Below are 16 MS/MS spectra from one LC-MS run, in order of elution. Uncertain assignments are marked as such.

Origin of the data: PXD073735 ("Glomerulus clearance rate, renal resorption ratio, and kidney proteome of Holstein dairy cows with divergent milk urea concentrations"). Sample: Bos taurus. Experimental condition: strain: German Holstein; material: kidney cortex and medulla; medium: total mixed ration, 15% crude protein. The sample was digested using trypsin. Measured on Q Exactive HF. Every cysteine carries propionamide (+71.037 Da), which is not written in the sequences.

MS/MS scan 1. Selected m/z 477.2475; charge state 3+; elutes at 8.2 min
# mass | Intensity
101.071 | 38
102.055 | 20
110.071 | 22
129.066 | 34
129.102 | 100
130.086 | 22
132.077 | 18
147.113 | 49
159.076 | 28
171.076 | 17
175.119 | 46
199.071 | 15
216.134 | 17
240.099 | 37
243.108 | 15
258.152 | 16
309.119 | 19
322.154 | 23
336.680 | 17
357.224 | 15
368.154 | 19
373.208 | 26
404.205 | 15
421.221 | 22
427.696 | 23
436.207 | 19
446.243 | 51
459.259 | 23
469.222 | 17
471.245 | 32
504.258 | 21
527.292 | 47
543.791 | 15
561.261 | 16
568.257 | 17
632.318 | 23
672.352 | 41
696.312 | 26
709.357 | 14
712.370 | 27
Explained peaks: y1 +K (147.113); y3 +PE (373.208); y6 +PTT (672.352); y6 2+ (336.680); y10 2+ (543.791); y1-H2O (129.102); y1-NH3 (130.086); b2-NH3 (199.071); a1 (101.071); prec-H2O 3+ (471.245); imm E (102.055)
Best candidate: QSQAQSKPTTPEK
Certainty: 0.85
Mods: none; Monoisotopic mass: 1428.7209 Da; Bonds covered: 4 of 12; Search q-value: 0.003

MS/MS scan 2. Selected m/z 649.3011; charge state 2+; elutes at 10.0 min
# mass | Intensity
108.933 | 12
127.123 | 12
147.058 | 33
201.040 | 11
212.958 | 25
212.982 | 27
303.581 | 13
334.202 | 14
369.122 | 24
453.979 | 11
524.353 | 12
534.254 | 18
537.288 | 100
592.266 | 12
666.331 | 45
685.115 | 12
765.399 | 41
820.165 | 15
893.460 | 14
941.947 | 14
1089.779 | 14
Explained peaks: no ion series assigned
Best candidate: no peptide assigned

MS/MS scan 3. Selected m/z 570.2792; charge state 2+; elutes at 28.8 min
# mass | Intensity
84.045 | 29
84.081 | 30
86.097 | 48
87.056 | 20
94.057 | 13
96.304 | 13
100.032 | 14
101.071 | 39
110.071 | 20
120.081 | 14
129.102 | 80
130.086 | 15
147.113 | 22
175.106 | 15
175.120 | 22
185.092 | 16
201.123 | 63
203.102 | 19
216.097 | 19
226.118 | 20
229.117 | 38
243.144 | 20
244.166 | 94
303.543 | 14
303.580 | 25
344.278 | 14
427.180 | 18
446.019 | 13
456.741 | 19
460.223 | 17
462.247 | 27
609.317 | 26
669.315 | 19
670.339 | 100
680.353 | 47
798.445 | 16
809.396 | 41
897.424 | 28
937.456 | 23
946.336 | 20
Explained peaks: no ion series assigned
Best candidate: no peptide assigned

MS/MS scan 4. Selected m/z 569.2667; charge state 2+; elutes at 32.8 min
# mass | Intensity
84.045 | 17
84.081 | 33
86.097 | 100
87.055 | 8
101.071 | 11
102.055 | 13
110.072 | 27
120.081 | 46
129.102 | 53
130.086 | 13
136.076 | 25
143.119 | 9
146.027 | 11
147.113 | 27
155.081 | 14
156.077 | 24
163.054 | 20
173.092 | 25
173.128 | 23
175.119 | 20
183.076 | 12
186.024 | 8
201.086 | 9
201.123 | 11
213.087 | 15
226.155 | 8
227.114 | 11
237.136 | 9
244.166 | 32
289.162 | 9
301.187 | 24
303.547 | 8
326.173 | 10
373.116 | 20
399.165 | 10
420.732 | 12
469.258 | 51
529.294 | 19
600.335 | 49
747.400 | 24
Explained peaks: no ion series assigned
Best candidate: unidentified

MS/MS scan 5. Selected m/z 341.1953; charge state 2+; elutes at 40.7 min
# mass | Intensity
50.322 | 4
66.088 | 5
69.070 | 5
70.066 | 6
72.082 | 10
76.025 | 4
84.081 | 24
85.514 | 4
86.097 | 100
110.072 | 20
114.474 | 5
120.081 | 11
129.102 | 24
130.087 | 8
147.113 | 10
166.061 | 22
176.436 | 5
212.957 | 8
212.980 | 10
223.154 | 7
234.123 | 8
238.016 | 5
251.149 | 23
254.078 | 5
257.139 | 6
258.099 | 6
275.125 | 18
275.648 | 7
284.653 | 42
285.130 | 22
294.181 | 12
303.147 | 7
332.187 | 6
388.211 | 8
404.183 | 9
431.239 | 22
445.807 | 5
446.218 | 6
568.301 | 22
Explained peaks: no ion series assigned
Best candidate: unassigned

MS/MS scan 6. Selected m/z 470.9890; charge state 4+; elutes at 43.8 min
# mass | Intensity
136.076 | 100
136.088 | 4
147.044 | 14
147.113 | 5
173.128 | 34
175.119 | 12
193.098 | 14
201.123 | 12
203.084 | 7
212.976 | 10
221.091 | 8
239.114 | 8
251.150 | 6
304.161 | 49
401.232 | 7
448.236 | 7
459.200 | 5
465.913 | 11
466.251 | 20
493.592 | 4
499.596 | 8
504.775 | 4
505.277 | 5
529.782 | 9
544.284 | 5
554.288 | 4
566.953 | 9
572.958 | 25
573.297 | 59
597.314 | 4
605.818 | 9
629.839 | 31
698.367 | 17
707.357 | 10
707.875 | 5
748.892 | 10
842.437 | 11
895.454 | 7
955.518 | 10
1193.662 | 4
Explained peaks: no ion series assigned
Best candidate: no reliable match

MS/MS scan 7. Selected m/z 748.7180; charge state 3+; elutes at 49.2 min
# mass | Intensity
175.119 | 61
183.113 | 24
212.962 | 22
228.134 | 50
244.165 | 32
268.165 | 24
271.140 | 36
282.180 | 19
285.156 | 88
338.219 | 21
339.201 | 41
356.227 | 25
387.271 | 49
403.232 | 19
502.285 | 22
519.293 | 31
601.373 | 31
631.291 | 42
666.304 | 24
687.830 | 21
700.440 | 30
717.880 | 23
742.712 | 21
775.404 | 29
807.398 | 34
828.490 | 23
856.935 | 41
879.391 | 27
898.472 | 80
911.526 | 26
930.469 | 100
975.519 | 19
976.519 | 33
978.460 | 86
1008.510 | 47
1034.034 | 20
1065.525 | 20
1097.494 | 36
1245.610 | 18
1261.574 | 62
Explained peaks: no ion series assigned
Best candidate: no reliable match

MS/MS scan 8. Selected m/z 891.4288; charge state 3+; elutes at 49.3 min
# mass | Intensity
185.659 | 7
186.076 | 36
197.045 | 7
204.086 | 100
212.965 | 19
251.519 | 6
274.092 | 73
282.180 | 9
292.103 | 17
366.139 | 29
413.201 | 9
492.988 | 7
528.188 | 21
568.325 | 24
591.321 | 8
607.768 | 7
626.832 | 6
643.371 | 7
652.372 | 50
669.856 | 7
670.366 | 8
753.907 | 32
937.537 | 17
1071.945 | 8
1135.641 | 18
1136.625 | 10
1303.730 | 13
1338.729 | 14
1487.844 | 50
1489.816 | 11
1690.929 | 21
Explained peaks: no ion series assigned
Best candidate: unidentified

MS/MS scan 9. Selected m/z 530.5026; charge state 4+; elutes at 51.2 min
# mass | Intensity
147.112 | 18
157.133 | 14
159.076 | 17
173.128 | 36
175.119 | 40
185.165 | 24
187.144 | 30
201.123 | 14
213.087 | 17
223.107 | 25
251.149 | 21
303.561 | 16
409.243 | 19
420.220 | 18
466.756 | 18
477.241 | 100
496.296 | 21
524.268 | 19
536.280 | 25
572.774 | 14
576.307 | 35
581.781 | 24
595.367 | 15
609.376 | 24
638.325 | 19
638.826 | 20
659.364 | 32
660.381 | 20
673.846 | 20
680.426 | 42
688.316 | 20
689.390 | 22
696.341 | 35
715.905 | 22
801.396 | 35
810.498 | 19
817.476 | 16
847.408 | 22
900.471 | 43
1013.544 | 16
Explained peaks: no ion series assigned
Best candidate: unassigned
Seems to contain ions of: KSDIDEIVLVGGSTR/3 at m/z 530.29, with y1 (175.119); y4 (420.220); y5 (477.241); y6 (576.307); b6 (688.316); y7 (689.390); b7 (801.396); b8 (900.471)

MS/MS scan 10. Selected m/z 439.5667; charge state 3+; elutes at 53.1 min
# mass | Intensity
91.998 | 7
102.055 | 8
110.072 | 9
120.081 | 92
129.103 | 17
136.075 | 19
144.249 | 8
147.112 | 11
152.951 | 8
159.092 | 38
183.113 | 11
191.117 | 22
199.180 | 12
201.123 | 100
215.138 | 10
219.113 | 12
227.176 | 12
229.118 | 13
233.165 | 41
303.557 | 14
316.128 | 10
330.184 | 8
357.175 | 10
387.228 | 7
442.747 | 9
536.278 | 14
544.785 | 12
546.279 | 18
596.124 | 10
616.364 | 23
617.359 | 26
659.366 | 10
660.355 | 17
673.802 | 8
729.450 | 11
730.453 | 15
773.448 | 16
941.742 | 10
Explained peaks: y1 +K (147.112); y6 (660.355); y7 +L (773.448); y7 2+ (387.228); y9 2+ +WE (544.785); b2 +DL (229.118); y1-H2O (129.103); y8-H2O 2+ (442.747); y9-NH3 2+ (536.278); a2 (201.123); imm E (102.055); imm W (159.092)
Best candidate: DLWELAEQKGK
Certainty: 0.70

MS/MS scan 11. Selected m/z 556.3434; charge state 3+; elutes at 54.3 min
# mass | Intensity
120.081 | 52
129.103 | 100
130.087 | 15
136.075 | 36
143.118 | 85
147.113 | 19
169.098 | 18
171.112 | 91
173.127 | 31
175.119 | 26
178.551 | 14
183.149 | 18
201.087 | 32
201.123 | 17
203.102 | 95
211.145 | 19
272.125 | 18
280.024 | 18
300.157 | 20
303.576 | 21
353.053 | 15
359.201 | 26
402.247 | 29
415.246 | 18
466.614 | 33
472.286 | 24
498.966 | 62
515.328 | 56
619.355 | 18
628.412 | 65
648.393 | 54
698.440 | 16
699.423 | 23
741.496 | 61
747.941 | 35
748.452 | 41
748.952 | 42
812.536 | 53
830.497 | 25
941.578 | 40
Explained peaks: no ion series assigned
Best candidate: no reliable match

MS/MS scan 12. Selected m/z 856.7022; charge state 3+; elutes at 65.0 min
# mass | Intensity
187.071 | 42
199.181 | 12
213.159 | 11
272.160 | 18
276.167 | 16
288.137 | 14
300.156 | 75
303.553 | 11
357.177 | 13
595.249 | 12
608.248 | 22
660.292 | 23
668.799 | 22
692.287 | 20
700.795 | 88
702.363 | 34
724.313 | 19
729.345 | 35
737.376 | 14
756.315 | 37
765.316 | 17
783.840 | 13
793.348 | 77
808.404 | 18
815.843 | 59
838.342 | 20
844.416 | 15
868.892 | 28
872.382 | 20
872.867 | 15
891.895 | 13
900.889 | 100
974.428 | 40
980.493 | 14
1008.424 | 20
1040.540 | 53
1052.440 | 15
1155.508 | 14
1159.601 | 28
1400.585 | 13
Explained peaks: no ion series assigned
Best candidate: no confident match

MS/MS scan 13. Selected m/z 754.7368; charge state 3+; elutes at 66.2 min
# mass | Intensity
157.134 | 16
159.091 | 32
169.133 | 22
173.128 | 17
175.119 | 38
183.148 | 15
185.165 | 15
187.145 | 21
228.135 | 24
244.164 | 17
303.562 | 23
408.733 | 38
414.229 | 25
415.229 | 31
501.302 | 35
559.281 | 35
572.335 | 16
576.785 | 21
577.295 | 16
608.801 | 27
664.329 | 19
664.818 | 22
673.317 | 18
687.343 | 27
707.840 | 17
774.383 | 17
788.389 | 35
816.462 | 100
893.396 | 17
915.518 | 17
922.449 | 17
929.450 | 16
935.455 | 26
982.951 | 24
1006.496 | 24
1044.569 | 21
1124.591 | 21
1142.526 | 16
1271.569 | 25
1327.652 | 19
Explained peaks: no ion series assigned
Best candidate: unidentified

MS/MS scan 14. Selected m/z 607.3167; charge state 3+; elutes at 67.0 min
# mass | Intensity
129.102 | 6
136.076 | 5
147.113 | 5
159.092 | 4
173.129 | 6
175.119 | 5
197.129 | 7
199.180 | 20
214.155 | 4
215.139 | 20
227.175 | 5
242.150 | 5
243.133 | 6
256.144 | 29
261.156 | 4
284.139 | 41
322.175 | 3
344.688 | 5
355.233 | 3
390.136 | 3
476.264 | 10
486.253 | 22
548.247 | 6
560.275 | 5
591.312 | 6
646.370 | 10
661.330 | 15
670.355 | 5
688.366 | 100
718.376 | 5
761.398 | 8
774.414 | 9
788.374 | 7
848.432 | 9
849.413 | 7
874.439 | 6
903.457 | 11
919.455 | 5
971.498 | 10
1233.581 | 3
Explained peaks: no ion series assigned
Best candidate: unidentified
Seems to contain ions of: RFDEILEASDGIMVAR/3 at m/z 607.98, with y1 (175.119); y4 (476.264); b4 (548.247); y6 (646.370); b5 (661.330); y7 (761.398); b6 (774.414); y8 (848.432); b7 (903.457); b11 (1233.581)

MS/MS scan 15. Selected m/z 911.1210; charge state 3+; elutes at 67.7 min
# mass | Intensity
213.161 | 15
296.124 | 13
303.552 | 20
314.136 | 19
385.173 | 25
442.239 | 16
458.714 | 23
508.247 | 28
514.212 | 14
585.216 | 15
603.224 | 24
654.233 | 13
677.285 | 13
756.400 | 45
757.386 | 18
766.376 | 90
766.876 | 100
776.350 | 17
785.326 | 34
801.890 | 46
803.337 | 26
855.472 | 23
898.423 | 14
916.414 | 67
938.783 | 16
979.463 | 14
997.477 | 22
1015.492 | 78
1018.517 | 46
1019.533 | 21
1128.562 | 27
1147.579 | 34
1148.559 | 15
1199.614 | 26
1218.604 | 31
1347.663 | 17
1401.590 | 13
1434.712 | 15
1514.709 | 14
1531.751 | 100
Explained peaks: no ion series assigned
Best candidate: unidentified

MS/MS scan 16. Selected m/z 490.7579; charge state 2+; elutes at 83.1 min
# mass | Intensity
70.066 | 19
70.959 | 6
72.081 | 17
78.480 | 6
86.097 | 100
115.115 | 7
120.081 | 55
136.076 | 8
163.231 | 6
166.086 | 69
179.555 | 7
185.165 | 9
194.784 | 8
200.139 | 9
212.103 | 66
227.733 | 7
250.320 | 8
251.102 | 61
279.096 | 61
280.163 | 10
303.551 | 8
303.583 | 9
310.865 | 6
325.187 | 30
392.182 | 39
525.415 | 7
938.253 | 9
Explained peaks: no ion series assigned
Best candidate: unidentified